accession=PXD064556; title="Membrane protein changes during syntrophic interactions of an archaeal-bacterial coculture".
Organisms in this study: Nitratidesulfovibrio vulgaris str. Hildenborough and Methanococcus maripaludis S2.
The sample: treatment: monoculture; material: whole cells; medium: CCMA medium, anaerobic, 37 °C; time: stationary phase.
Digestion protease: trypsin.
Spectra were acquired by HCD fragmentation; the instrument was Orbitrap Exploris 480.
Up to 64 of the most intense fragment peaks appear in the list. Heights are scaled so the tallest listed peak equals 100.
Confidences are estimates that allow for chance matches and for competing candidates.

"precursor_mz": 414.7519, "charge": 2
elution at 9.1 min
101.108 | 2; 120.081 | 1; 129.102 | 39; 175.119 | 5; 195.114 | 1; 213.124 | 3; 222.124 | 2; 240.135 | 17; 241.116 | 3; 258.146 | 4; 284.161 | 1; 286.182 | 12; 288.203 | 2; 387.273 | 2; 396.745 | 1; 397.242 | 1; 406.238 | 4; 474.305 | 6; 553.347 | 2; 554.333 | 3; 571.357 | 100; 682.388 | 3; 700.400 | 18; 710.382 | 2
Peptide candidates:
- KEPSVLR, favoured
- KEPSVIR, outside chance
Peak identities under the best match:
mz,ion
571.357,y5
700.400,y6
240.135,b2-H2O
286.182,y5++
474.305,y4
175.119,y1
258.146,b2
406.238,prec-NH3++
682.388,y6-H2O
241.116,b2-NH3
554.333,y5-NH3
101.108,a1
553.347,y5-H2O
387.273,y3
288.203,y2
397.242,int PSVL
284.161,int PSV